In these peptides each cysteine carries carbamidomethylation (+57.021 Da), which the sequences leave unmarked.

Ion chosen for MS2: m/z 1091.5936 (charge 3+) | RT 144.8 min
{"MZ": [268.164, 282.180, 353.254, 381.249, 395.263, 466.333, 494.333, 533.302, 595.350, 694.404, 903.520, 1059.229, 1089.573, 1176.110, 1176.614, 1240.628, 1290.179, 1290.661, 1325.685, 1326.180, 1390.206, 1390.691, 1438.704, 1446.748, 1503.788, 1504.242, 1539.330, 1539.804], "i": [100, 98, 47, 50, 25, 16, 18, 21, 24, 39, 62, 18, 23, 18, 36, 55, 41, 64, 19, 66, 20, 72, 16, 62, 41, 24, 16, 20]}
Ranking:
1) VPAILEAVESVVGRPAFVSFDADKLEGSLTR - 0.90
PTMs: none | Chemical formula: C147H238N38O46 | Theoretical neutral mass: 3271.7452 Da | Bonds covered: 11 of 30 | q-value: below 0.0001 | Measured neutral mass: 3271.759 Da
Ions assigned: 533.30 -> y(5), 903.52 -> y(8), 1089.57 -> y(10), 1438.70 -> y(13), 1176.11 -> y(22)++, 1240.63 -> y(23)++, 1290.18 -> y(24)++, 1325.69 -> y(25)++, 1390.21 -> y(26)++, 1446.75 -> y(27)++, 268.16 -> b(3), 381.25 -> b(4), 494.33 -> b(5), 694.40 -> b(7), 1176.61 -> b(23)-H2O++, 353.25 -> a(4), 466.33 -> a(5), 282.18 -> internal PAI, 395.26 -> internal PAIL

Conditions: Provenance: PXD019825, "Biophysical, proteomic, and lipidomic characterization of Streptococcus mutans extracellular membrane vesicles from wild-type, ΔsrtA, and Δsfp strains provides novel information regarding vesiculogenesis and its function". Material from Streptococcus mutans serotype C was analysed. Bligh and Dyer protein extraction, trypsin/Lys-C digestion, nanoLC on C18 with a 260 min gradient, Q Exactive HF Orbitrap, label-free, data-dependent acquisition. Sample details: material: cytoplasmic membrane; medium: Terleckyj defined medium; genotype: sfp deletion. Proteolysis was carried out with trypsin. The instrument was Q Exactive HF.